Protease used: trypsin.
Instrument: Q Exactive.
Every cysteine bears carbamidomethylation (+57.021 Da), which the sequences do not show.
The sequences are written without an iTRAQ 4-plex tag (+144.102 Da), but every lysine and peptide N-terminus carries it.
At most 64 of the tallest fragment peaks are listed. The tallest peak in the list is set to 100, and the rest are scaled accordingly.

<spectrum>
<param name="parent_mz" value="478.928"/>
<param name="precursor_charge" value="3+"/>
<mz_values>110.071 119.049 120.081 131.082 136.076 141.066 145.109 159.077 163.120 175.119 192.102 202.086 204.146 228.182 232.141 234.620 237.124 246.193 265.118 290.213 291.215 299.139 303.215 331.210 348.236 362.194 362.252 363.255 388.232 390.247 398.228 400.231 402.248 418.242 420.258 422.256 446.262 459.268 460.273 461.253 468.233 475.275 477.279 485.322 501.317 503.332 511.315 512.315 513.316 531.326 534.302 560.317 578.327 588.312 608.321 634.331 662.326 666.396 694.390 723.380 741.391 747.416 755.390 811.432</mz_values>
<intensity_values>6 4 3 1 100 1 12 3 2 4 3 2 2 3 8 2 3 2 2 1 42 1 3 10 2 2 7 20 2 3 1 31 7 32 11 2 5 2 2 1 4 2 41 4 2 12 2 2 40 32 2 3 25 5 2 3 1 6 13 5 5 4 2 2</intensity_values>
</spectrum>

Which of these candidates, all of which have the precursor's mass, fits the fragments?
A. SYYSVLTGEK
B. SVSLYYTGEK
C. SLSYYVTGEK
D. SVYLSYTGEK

Chosen: B (SVSLYYTGEK). The number of matched b and y ions is 5 for A, 10 for B, 5 for C and 8 for D.

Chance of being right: 99%
Fragment ions: 291.22 [y1], 420.26 [y2], 477.28 [y3], 578.33 [y4], 741.39 [y5], 232.14 [b1], 331.21 [b2], 418.24 [b3], 531.33 [b4], 694.39 [b5], 402.25 [y2-H2O], 459.27 [y3-H2O], 560.32 [y4-H2O], 723.38 [y5-H2O], 362.19 [y5-H2O 2+], 400.23 [b3-H2O], 513.32 [b4-H2O], 204.15 [a1], 303.22 [a2], 390.25 [a3], 503.33 [a4], 666.40 [a5], 131.08 [internal TG-CO], 141.07 [internal TG-H2O], 159.08 [internal TG], 237.12 [internal YT-CO], 265.12 [internal YT], 136.08 [Imm-Y], 145.11 [intact tag]